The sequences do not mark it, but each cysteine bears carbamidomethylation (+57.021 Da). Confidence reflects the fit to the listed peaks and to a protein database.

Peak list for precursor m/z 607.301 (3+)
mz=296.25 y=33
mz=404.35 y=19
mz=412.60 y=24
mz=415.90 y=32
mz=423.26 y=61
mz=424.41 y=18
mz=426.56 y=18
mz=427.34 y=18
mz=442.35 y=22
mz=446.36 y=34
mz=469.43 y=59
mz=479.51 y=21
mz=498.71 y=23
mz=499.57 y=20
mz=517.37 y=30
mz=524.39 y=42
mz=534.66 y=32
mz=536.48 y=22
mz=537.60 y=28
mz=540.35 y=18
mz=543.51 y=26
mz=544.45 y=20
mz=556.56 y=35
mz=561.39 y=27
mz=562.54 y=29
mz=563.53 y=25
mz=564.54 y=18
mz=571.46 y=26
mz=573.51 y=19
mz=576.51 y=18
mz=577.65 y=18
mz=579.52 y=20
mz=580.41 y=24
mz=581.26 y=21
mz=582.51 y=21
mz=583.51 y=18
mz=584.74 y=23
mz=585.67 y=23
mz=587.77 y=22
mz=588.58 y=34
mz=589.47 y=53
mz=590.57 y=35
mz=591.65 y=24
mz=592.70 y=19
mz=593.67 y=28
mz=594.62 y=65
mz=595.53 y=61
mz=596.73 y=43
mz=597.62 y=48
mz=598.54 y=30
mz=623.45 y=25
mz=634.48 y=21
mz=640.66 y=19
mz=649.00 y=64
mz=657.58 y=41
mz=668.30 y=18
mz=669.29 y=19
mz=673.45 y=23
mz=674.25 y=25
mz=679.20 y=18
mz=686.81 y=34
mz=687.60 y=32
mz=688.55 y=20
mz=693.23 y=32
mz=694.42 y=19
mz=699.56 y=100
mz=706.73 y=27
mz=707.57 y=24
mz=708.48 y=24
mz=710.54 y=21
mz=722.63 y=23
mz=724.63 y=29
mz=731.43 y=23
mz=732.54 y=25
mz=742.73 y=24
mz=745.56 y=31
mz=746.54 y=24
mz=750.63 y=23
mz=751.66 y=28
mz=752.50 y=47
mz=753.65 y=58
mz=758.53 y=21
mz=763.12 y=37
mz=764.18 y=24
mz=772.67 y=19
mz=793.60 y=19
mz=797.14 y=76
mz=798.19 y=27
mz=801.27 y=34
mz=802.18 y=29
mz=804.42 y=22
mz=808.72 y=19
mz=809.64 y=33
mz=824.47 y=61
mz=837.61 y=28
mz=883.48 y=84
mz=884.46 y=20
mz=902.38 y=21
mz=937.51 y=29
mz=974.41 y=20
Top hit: PVVPGDQMIMEVTFEK
Match confidence: probable, 90%
Alternatives: none in contention
Chemical formula: C81H130N18O25S2
Matched intensity: 24%
Bonds covered: 8 of 15
Order not shown by the fragments: P1-V3, P4-M8, F14-E15
Labelled peaks: {"b3": 296.25, "y3": 423.26, "y3 isotope": 424.41, "b9 2+": 469.43, "y4": 524.39, "y5": 623.45, "b12 2+": 649.00, "b13 2+": 699.56, "y6": 752.50, "y13 2+": 763.12, "b8": 824.47, "b15 2+": 837.61, "y7": 883.48, "y7 isotope": 884.46, "b9": 937.51}

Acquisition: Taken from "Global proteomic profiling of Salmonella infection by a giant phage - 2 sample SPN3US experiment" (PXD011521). Cells pelleted and boiled in SDS buffer; SDS-PAGE with six gel slices per lane; TCEP reduction, iodoacetamide alkylation, trypsin digestion; label-free HPLC-ESI-MS/MS on an LTQ Orbitrap Velos Pro. Cleavage enzyme: trypsin. Acquisition was done on LTQ Orbitrap Velos. The fragment scans are low resolution (about ±0.5 m/z).